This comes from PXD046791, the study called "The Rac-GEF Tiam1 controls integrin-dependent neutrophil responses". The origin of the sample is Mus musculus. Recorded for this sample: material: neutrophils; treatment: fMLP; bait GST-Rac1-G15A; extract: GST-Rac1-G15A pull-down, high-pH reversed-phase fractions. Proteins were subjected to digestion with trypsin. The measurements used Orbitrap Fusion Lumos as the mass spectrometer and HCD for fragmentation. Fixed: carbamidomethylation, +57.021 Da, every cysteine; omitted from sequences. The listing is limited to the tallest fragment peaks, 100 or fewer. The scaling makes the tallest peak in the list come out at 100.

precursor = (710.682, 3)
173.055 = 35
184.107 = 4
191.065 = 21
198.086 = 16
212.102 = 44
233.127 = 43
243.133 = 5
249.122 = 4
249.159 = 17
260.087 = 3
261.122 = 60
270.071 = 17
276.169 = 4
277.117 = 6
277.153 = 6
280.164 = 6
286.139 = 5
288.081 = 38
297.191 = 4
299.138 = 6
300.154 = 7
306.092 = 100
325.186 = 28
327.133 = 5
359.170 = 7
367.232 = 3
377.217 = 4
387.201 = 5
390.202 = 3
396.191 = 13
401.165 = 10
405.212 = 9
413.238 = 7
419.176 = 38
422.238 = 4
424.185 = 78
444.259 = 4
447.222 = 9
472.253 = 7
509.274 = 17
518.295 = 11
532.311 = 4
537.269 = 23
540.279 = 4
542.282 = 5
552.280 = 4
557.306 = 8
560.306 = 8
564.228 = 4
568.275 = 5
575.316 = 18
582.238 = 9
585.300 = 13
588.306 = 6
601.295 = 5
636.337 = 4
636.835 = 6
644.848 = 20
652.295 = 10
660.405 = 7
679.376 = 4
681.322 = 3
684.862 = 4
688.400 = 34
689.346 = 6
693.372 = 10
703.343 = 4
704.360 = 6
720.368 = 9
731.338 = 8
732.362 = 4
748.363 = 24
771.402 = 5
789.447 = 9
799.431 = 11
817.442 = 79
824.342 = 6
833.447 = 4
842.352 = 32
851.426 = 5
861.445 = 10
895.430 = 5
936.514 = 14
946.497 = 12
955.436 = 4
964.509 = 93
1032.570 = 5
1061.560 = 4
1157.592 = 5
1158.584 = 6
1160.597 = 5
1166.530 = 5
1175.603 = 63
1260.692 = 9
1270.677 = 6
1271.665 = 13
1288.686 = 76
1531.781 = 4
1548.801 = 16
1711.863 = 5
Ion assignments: 173.06 y2-H2O, 184.11 int PN-CO, 191.07 y2, 212.10 int PN, 233.13 int PY-CO, 243.13 int EL, 249.12 int FE-CO, 249.16 int YI-CO, 261.12 int PY, 276.17 b2, 277.12 int FE, 277.15 int YI, 286.14 int IDG, 288.08 y3-H2O, 299.14 int YY-CO, 300.15 int ELG, 306.09 y3, 325.19 int PNL, 327.13 int YY, 359.17 int FPN, 377.22 a3, 387.20 b3-H2O, 390.20 int FEL, 401.17 y4-H2O, 405.21 b3, 413.24 int ELGL, 419.18 y4, 422.24 int PNLP, 424.19 int PYY, 447.22 int FELG, 472.25 int FPNL, 518.30 b4, 537.27 int LPYY, 557.31 b5-H2O, 564.23 y5-H2O, 575.32 b5, 582.24 y5, 585.30 int PNLPY, 588.31 b10^2+, 636.34 b11-NH3^2+, 636.84 b11-NH3^2+ 13C, 644.85 b11^2+, 652.30 int PYYID, 660.41 a6, 684.86 b12-NH3^2+, 688.40 b6, 693.37 b12^2+, 748.36 int PNLPYY, 789.45 a7, 799.43 b7-H2O, 817.44 b7, 824.34 y7-H2O, 842.35 y7, 936.51 a8, 946.50 b8-H2O, 955.44 y8, 964.51 b8, 1061.56 b9, 1157.59 b10-H2O, 1158.58 b10-NH3, 1166.53 y10, 1175.60 b10, 1260.69 a11, 1270.68 b11-H2O, 1271.67 b11-NH3, 1288.69 b11, 1531.78 b13-NH3, 1548.80 b13, 1711.86 b14
Top hit: KFELGLEFPNLPYYIDGD (0.99)
Elemental formula: C102H144N20O30
Share of listed intensity explained: 87%
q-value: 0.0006
Source protein: Glutathione S-transferase class-mu 26 kDa isozyme (P08515)
Location: 45-62
Organism: Schistosoma japonicum
Measured neutral mass: 2129.024 Da
Order not shown by the fragments: K1-F2, G17-D18